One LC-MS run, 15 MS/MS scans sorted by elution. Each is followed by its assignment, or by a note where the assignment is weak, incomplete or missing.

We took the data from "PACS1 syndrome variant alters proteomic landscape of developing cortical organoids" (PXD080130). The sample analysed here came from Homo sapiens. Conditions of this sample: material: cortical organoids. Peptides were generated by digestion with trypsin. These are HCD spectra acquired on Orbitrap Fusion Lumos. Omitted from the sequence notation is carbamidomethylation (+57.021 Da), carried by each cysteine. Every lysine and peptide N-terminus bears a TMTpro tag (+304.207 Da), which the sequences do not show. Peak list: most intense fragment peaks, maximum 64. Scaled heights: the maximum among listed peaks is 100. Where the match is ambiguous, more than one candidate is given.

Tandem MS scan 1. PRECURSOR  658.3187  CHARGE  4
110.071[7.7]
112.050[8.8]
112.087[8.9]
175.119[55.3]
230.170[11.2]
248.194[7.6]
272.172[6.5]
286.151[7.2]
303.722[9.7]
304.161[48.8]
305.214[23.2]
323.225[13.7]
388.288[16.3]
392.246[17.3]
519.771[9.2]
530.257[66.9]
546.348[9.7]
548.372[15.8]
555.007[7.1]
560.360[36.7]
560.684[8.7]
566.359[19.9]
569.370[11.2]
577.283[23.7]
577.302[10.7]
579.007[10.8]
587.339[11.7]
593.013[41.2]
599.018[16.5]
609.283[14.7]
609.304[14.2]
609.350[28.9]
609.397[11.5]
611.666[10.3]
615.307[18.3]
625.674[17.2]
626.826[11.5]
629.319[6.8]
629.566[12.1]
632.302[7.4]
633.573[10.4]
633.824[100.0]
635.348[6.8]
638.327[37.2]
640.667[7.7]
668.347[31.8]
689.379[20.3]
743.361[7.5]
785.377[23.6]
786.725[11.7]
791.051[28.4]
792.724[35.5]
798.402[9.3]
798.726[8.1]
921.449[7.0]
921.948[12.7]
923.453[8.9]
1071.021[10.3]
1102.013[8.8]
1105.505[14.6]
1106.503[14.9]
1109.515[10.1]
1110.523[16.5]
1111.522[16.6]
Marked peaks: 175.119: y1 | 304.161: y2 | 530.257: y4 | 392.246: b1 | 689.379: b4 | 632.302: b8++ | 640.667: b11+++ | 286.151: y2-H2O | 635.348: y8-H3PO4++ | 1071.021: y15-H3PO4++ | 633.824: precursor-H3PO4++++ | 798.402: internal SKT(+79.97)P | 110.071: imm. H | 112.087: imm. R-NH3 | 305.214: tag ion
Candidates:
  SPAECREEHSKT(+79.97)PEER (leaning)
  SPAECREEHS(+79.97)KTPEER (doubtful)
The fragments leave the site open.

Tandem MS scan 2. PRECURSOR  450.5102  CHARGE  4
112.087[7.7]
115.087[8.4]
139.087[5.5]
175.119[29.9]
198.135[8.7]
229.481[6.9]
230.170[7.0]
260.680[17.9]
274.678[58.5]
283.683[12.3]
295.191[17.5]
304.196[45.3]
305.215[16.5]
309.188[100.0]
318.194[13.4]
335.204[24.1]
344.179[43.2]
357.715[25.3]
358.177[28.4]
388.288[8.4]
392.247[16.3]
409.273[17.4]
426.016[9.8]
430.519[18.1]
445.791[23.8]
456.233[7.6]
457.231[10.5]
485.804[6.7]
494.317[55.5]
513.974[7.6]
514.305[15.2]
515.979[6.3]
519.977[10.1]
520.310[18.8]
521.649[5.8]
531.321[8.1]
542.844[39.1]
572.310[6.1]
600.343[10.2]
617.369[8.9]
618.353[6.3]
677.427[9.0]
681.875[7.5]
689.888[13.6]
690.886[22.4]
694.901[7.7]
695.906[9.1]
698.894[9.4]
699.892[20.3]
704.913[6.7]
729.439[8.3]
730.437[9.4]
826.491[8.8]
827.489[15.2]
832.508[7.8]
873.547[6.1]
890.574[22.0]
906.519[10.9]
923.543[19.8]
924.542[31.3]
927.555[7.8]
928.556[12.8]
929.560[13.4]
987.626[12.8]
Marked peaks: 175.119: y1 | 890.574: y5 | 445.791: y5++ | 987.626: y6 | 494.317: y6++ | 542.844: y7++ | 392.247: b1 | 274.678: b2++ | 358.177: b3++ | 677.427: y3-NH3 | 873.547: y5-NH3 | 485.804: y6-NH3++ | 531.321: b2-NH3 | 617.369: b3-H3PO4 | 309.188: b3-H3PO4++ | 357.715: b4-H3PO4++ | 426.016: precursor-H3PO4++++ | 600.343: precursor+++ | 112.087: imm. R-NH3 | 305.215: tag ion
Candidates:
  SRS(+79.97)PPPVSKR (confident)
Calculated mass: 1798.0112 Da
Precursor mass error: +0.3 ppm
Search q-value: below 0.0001
Residues the ladder does not order: P6-K9

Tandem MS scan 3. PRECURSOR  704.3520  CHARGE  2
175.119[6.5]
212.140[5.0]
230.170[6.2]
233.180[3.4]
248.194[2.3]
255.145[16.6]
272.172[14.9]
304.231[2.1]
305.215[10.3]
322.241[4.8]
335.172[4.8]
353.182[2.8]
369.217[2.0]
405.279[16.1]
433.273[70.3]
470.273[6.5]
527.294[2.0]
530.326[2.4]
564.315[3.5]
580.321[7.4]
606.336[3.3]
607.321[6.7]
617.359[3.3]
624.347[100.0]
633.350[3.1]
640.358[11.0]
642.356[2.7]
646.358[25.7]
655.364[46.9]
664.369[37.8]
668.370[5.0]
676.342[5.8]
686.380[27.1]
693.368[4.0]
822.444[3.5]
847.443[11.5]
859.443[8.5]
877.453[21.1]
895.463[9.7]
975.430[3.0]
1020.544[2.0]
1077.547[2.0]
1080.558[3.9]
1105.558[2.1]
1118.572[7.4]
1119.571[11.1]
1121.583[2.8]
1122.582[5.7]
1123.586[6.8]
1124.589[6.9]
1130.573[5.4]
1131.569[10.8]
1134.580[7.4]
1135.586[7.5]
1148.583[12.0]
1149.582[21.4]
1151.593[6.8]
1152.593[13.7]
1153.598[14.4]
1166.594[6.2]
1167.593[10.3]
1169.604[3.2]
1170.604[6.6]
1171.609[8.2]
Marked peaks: 175.119: y1 | 272.172: y2 | 470.273: y4 | 527.294: y5 | 624.347: y6 | 975.430: y9 | 433.273: b1 | 530.326: b2 | 617.359: b3 | 255.145: y2-NH3 | 606.336: y6-H2O | 607.321: y6-NH3 | 693.368: y7-H3PO4 | 877.453: y9-H3PO4 | 686.380: b4-H3PO4 | 405.279: a1 | 655.364: precursor-H3PO4++ | 353.182: internal PGPT | 305.215: tag ion
Candidates:
  QPSS(+79.97)PGPTPR (confident)
Calculated mass: 1406.6880 Da
Precursor mass error: +1.0 ppm
Residues the ladder does not order: P7-T8

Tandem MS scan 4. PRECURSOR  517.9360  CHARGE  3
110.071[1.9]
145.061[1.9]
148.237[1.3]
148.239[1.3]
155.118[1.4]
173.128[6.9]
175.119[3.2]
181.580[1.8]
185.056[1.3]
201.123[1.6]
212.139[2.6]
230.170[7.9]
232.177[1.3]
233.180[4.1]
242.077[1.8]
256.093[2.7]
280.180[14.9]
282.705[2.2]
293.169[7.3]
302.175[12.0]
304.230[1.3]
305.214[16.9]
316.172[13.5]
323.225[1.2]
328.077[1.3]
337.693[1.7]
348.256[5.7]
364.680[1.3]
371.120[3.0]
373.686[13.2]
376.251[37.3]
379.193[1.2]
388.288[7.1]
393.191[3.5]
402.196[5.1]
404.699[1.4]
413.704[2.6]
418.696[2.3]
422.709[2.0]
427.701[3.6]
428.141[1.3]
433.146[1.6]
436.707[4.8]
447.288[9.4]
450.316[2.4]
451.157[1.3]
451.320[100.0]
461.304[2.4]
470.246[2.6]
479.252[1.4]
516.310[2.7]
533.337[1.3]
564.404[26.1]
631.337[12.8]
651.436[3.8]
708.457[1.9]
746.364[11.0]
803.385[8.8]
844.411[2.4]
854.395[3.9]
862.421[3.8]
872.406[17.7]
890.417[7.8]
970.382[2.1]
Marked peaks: 451.320: y1 | 564.404: y2 | 282.705: y2++ | 651.436: y3 | 708.457: y4 | 376.251: b1 | 447.288: b2 | 516.310: b3-H3PO4 | 631.337: b4-H3PO4 | 746.364: b5-H3PO4 | 803.385: b6-H3PO4 | 890.417: b7-H3PO4 | 970.382: b7-H2O | 348.256: a1 | 145.061: internal GS | 173.128: internal SL-CO | 201.123: internal SL | 305.214: tag ion
Candidates:
  AAS(+79.97)DDGSLK (confident)
Calculated mass: 1550.7838 Da
Precursor mass error: +1.5 ppm
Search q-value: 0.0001
Residues the ladder does not order: S3-D5

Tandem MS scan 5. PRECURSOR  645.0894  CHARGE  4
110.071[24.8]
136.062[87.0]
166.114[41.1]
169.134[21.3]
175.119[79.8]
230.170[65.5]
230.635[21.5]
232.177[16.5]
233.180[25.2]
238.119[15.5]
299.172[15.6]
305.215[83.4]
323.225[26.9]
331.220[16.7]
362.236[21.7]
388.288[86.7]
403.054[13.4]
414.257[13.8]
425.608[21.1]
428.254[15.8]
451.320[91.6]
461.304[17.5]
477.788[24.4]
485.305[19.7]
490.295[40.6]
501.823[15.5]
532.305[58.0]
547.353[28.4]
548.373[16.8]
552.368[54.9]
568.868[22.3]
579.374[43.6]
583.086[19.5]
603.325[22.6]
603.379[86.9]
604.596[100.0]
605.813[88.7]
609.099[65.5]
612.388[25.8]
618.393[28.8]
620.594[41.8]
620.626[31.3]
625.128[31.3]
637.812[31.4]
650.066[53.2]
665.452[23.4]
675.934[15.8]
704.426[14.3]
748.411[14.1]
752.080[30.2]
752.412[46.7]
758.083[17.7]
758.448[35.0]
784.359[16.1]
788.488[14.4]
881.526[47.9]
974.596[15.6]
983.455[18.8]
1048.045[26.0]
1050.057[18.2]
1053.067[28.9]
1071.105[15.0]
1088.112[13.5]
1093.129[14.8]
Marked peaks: 175.119: y1 | 331.220: y2 | 166.114: y2++ | 230.635: y3++ | 637.812: y10++ | 362.236: b1 | 490.295: b2 | 603.379: b3 | 704.426: b4 | 568.868: b5++ | 605.813: y10-CH4SO++ | 620.594: precursor-H3PO4++++ | 305.215: tag ion
Candidates:
  GQLTKS(+79.97)PLAQM(+15.99)EEERR (confident)
Calculated mass: 2576.3279 Da
Precursor mass error: +0.2 ppm
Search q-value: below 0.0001
Residues the ladder does not order: P7-E13

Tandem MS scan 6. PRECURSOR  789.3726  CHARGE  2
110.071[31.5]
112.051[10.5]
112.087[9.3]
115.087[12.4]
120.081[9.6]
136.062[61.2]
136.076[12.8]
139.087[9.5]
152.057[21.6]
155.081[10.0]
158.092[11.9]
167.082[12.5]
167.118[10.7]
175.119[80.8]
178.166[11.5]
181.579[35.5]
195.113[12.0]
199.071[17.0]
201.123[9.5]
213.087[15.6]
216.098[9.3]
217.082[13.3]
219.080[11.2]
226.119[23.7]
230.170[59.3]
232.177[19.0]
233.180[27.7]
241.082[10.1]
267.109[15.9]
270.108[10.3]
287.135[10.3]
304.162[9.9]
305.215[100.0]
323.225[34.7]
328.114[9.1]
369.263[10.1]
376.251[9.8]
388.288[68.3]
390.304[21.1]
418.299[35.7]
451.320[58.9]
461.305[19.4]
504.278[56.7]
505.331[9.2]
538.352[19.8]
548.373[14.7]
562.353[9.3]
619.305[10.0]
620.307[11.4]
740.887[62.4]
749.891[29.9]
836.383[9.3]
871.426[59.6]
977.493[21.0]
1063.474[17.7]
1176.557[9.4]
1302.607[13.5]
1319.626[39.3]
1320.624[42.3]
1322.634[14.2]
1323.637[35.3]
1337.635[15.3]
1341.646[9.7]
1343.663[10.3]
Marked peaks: 175.119: y1 | 304.162: y2 | 504.278: y4 | 619.305: y5 | 418.299: b1 | 505.331: b2 | 158.092: y1-NH3 | 287.135: y2-NH3 | 390.304: a1 | 548.373: a3 | 112.087: imm. R-NH3 | 305.215: tag ion
Candidates:
  LSAS(+79.97)SEDISER (tentative)
  LSASS(+79.97)EDISER (tentative)
The fragments leave the site open.

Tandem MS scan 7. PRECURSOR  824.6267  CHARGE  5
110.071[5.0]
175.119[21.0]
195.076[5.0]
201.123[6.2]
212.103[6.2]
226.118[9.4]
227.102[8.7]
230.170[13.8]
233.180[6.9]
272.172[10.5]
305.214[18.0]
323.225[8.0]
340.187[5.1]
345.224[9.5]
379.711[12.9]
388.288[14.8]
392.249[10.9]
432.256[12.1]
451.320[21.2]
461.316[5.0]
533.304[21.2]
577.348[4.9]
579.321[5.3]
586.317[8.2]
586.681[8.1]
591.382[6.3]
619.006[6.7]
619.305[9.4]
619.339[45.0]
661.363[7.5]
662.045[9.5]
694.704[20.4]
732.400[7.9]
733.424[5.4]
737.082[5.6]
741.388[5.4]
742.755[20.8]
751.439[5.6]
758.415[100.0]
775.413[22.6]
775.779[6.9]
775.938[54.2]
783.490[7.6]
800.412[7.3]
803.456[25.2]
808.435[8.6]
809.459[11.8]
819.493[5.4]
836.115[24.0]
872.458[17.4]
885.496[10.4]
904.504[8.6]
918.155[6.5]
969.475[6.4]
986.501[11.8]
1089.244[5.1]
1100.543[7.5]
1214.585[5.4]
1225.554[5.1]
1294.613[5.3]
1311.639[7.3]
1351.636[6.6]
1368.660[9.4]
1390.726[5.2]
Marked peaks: 175.119: y1 | 345.224: y3 | 432.256: y4 | 533.304: y5 | 661.363: y6 | 758.415: y7 | 379.711: y7++ | 872.458: y8 | 986.501: y9 | 1100.543: y10 | 1214.585: y11 | 1311.639: y12 | 1368.660: y13 | 461.316: b1 | 619.006: b11+++ | 741.388: y7-NH3 | 969.475: y9-NH3 | 1294.613: y12-NH3 | 1351.636: y13-NH3 | 783.490: b4-H3PO4 | 392.249: b4-H3PO4++ | 340.187: internal PEI | 305.214: tag ion
Candidates:
  RPRS(+79.97)PGSNSKVPEIEVTVEGPNNNNPQTSAVR (fairly confident)
Calculated mass: 4118.1155 Da
Precursor mass error: -4.5 ppm
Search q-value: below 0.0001
Residues the ladder does not order: P2-V11, P12-E19, A30-V31

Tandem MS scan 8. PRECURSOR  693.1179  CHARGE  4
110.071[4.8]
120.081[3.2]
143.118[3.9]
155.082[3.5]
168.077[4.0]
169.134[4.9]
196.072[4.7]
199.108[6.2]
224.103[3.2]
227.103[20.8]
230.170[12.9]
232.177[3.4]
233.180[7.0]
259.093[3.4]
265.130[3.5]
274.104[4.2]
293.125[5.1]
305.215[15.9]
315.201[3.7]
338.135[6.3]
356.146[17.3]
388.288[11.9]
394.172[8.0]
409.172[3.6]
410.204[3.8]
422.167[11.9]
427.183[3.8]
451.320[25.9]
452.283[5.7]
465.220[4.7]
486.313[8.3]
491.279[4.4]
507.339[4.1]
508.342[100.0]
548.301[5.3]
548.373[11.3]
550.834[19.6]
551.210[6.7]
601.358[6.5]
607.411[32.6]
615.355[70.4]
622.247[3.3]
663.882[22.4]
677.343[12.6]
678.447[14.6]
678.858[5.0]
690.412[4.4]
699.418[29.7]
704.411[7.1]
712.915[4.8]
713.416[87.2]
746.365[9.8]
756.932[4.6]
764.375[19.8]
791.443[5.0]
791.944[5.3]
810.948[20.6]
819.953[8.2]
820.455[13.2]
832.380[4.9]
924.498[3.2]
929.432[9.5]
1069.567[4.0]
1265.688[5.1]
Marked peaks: 451.320: y1 | 508.342: y2 | 607.411: y3 | 678.447: y4 | 452.283: b1 | 486.313: b3++ | 550.834: b4++ | 615.355: b5++ | 663.882: b6++ | 713.416: b7++ | 756.932: b8++ | 704.411: b7-H2O++ | 791.443: b9-H3PO4++ | 819.953: b10-H3PO4++ | 155.082: internal GP | 199.108: internal EP-CO | 227.103: internal EP | 259.093: internal EE | 338.135: internal EEP-H2O | 356.146: internal EEP | 427.183: internal PEEA | 120.081: imm. F | 305.215: tag ion | 791.944: b9-H3PO4++ iso1 | 820.455: b10-H3PO4++ iso1
Candidates:
  FSKEEPVSS(+79.97)GPEEAVGK (fairly confident)
  FSKEEPVS(+79.97)SGPEEAVGK (doubtful)
The fragments leave the site open.
Calculated mass: 2768.4455 Da
Precursor mass error: -1.1 ppm
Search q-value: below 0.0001
Residues the ladder does not order: S2-K3, S9-E13

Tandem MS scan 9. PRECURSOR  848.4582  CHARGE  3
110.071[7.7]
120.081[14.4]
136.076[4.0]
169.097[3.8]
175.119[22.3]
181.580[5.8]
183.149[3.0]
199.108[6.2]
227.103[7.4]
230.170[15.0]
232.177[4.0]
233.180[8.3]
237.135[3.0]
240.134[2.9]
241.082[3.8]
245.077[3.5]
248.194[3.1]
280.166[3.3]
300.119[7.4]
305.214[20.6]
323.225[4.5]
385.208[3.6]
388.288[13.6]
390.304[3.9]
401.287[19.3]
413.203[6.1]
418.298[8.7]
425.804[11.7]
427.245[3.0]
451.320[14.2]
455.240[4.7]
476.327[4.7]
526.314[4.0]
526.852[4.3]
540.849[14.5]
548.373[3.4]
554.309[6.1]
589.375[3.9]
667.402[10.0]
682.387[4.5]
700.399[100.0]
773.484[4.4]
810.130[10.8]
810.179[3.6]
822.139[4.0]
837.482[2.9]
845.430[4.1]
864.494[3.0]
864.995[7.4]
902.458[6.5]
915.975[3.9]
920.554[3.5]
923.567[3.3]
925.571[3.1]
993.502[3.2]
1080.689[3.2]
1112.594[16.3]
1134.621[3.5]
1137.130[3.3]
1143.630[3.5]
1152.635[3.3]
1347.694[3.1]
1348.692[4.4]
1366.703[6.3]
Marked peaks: 175.119: y1 | 401.287: y3 | 700.399: y6 | 902.458: y8 | 1112.594: y10 | 418.298: b1 | 425.804: b2++ | 476.327: b3++ | 1080.689: b4 | 540.849: b4++ | 589.375: b5++ | 682.387: y6-H2O | 667.402: b7-H3PO4++ | 390.304: a1 | 199.108: internal EP-CO | 227.103: internal EP | 300.119: internal SDP | 413.203: internal PLSD | 305.214: tag ion
Candidates:
  IKTEPSS(+79.97)PLSDPSDIIR (fairly confident)
  IKTEPS(+79.97)SPLSDPSDIIR (doubtful)
The fragments leave the site open.
Calculated mass: 2542.3541 Da
Precursor mass error: -0.5 ppm
Residues the ladder does not order: S6-S7, P8-L9, S10-D11, P12-D14

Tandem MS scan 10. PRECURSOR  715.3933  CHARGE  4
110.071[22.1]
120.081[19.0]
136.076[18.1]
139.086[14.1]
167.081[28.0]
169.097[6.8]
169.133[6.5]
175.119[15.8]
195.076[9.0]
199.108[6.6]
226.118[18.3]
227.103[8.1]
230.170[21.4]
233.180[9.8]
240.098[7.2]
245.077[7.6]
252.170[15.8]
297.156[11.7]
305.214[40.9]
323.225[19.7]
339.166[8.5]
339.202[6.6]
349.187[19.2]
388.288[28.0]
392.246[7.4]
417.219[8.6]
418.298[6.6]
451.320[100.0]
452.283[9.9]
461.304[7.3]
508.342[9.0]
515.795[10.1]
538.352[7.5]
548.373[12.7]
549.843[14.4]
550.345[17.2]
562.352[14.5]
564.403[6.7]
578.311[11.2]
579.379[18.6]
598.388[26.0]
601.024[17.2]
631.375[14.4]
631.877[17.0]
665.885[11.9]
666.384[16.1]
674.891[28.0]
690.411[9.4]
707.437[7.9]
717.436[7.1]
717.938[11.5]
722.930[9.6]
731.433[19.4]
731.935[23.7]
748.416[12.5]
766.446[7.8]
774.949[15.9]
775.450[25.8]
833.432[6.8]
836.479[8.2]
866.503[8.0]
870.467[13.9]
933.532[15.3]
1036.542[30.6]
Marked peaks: 451.320: y1 | 579.379: y2 | 707.437: y3 | 836.479: y4 | 933.532: y5 | 515.795: y6++ | 452.283: b1 | 666.384: b3 | 549.843: b4++ | 631.375: b5++ | 674.891: b6++ | 731.433: b7++ | 774.949: b8++ | 562.352: y2-NH3 | 690.411: y3-NH3 | 665.885: b6-H2O++ | 120.081: imm. F | 136.076: imm. Y | 305.214: tag ion | 550.345: b4++ iso1 | 631.877: b5++ iso1 | 731.935: b7++ iso1 | 775.450: b8++ iso1
Candidates:
  FVDKYSISLS(+79.97)PPEQQK (fairly confident)
Calculated mass: 2857.5448 Da
Precursor mass error: -0.3 ppm
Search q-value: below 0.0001
Residues the ladder does not order: V2-D3, L9-S10

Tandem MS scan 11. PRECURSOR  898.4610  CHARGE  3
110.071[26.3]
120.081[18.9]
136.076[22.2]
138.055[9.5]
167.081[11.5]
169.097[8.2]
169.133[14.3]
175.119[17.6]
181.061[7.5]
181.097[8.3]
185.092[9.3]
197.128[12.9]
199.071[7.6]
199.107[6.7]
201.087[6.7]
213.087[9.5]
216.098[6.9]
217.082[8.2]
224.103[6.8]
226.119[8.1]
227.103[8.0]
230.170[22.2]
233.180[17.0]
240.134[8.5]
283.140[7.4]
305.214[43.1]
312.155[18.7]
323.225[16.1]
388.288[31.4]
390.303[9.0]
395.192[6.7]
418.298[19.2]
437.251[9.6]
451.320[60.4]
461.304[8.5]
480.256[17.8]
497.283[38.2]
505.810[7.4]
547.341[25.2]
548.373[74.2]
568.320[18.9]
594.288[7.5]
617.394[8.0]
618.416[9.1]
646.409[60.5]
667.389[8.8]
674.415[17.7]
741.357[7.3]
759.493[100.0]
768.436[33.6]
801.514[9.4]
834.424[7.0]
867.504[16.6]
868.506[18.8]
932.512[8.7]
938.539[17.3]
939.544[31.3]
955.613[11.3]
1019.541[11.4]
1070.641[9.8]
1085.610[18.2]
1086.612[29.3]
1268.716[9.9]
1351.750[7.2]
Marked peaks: 451.320: y1 | 548.373: y2 | 418.298: b1 | 547.341: b2 | 646.409: b3 | 759.493: b4 | 955.613: b6 | 1070.641: b7 | 617.394: y3-H3PO4 | 674.415: y4-H3PO4 | 932.512: y7-H3PO4 | 1019.541: y8-H3PO4 | 390.303: a1 | 618.416: a3 | 312.155: internal PVD | 136.076: imm. Y | 305.214: tag ion
Candidates:
  IEVLPVDTGAGGYSGNSGS(+79.97)PK (confident)
Calculated mass: 2692.3606 Da
Precursor mass error: +0.2 ppm
Residues the ladder does not order: P5-V6, T8-S19

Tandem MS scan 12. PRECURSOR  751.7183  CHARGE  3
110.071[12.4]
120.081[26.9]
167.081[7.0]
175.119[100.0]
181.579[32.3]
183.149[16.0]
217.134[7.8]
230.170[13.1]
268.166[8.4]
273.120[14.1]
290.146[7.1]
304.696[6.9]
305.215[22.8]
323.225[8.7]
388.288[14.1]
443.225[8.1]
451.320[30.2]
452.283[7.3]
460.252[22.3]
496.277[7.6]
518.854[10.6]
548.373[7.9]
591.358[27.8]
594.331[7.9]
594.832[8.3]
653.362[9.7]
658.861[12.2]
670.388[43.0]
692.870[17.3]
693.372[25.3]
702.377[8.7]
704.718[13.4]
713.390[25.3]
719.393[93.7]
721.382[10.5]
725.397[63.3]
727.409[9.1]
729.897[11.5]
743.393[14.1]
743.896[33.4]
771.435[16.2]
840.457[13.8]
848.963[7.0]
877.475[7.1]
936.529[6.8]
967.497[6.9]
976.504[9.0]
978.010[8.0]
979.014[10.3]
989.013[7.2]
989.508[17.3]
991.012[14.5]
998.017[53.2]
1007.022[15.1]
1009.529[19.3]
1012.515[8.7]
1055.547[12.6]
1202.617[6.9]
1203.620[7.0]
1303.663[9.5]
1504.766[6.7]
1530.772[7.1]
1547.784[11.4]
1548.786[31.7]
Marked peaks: 175.119: y1 | 290.146: y2 | 460.252: y4 | 670.388: y6 | 771.435: y7 | 452.283: b1 | 304.696: b2++ | 594.331: b7++ | 273.120: y2-NH3 | 443.225: y4-NH3 | 653.362: y6-NH3 | 840.457: y8-H3PO4 | 1055.547: y10-H3PO4 | 1202.617: y11-H3PO4 | 1303.663: y12-H3PO4 | 1547.784: y14-H3PO4 | 591.358: b2-NH3 | 936.529: b5-NH3 | 692.870: b9-H3PO4++ | 743.393: b10-H3PO4++ | 268.166: internal PIG | 496.277: internal PIGLD | 120.081: imm. F | 305.215: tag ion | 594.832: b7++ iso1 | 693.372: b9-H3PO4++ iso1 | 1203.620: y11-H3PO4 iso1
Candidates:
  FRPFTFSQS(+79.97)TPIGLDR (confident)
Calculated mass: 2252.1316 Da
Precursor mass error: +0.7 ppm
Residues the ladder does not order: P3-S7, Q8-S9, P11-I12, G13-L14

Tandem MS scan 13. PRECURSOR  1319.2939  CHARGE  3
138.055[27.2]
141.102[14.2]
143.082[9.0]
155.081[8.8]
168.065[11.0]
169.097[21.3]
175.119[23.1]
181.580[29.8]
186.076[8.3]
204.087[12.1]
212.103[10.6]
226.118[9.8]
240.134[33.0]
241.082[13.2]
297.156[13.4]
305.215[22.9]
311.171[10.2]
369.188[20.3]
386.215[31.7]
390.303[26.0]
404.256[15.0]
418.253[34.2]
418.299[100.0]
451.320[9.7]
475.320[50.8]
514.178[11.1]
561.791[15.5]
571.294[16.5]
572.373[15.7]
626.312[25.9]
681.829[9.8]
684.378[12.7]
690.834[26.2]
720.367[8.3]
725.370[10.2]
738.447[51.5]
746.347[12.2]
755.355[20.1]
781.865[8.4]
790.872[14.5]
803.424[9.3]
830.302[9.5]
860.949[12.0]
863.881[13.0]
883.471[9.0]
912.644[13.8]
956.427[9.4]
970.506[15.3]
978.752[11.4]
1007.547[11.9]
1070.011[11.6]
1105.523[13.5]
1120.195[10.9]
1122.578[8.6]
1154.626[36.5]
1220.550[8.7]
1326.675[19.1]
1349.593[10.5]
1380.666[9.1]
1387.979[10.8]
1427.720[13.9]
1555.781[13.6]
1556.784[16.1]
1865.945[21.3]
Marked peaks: 175.119: y1 | 386.215: y3 | 571.294: y6 | 684.378: y7 | 883.471: y9 | 970.506: y10 | 1154.626: y12 | 1326.675: y14 | 1427.720: y15 | 1555.781: y17 | 1865.945: y21 | 418.299: b1 | 475.320: b2 | 572.373: b3 | 1105.523: b8 | 1220.550: b9 | 1349.593: b10 | 369.188: y3-NH3 | 738.447: b5-H3PO4 | 1007.547: b8-H3PO4 | 1122.578: b9-H3PO4 | 1380.666: b11-H3PO4 | 390.303: a1 | 141.102: internal AP-CO | 143.082: internal AA | 155.081: internal GP | 169.097: internal AP | 212.103: internal PN | 226.118: internal GAP | 240.134: internal APA | 297.156: internal AGAP | 311.171: internal APAA | 514.178: internal PGDDE | 305.215: tag ion | 1556.784: y17 iso1
Candidates:
  IGPPS(+79.97)PGDDEEEAAAAAGAPAAAGATGDLASAQLGGAPNR (fairly confident)
Calculated mass: 3954.8557 Da
Precursor mass error: +1.0 ppm
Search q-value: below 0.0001
Residues the ladder does not order: P4-D8, E11-A19, P20-A23, G24-A25, G27-D28, L29-A30, A32-Q33, G35-A37, P38-N39

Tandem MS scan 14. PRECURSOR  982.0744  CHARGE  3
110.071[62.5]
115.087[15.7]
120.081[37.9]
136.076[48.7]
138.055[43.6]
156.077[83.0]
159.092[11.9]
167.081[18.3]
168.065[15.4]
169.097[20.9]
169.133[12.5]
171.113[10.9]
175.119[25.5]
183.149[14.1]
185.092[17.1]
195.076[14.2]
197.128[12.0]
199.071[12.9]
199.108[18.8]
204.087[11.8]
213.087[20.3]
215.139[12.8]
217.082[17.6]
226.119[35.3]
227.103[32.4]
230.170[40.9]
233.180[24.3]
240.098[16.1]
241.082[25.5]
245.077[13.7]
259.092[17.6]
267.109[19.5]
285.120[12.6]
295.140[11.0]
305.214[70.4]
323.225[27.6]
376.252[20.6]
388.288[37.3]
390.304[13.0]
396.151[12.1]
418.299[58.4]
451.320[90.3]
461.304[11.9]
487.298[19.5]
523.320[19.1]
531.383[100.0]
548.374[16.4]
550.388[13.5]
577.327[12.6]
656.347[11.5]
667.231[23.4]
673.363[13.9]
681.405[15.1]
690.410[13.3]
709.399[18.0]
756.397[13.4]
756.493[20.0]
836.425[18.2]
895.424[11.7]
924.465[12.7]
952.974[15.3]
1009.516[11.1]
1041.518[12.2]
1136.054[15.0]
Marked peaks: 156.077: y1 | 285.120: y2 | 376.252: b1 | 523.320: b2 | 709.399: b3 | 1041.518: b16++ | 267.109: y2-H2O | 396.151: y3-H2O | 681.405: a3 | 110.071: imm. H | 120.081: imm. F | 159.092: imm. W | 305.214: tag ion
Candidates:
  AFWM(+15.99)AIGGDRDEIEGLS(+79.97)S(+79.97)DEEH (fairly confident)
Calculated mass: 2943.1996 Da
Precursor mass error: +0.6 ppm
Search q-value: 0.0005
Residues the ladder does not order: M4-L16, S17-E20

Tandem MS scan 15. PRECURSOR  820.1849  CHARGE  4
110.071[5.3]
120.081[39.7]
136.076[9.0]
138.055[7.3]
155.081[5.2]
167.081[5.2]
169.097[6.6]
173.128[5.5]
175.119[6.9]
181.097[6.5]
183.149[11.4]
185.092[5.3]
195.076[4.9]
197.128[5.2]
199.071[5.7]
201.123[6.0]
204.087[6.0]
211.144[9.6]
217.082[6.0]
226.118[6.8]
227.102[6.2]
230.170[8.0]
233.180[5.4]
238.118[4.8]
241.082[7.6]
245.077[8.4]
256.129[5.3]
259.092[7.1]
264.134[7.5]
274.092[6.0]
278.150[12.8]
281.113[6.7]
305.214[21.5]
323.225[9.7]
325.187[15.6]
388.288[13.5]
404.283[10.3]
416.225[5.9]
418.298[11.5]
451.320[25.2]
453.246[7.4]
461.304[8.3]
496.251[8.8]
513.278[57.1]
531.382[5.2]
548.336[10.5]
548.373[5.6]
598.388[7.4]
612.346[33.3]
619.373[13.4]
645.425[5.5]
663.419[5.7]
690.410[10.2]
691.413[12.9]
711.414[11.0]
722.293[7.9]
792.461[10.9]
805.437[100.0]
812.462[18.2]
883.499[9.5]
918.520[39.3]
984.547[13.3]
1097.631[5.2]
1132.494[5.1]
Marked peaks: 175.119: y1 | 416.225: y4 | 513.278: y5 | 612.346: y6 | 711.414: y7 | 812.462: y8 | 883.499: y9 | 984.547: y10 | 1097.631: y11 | 404.283: b1 | 461.304: b2 | 548.336: b3 | 619.373: b4 | 690.410: b5 | 805.437: b6 | 918.520: b7 | 496.251: y5-NH3 | 167.081: internal PS-H2O | 173.128: internal LS-CO | 183.149: internal IP-CO | 185.092: internal PS | 197.128: internal VP | 199.071: internal TD-H2O | 201.123: internal LS | 211.144: internal IP | 217.082: internal TD | 325.187: internal PIN | 305.214: tag ion
Candidates:
  VGSAADIPINIS(+79.97)ETDLSLLTATVVPPSGR (tentative)
  VGSAADIPINISETDLS(+79.97)LLTATVVPPSGR (doubtful)
  VGSAADIPINISET(+79.97)DLSLLTATVVPPSGR (doubtful)
The fragments leave the site open.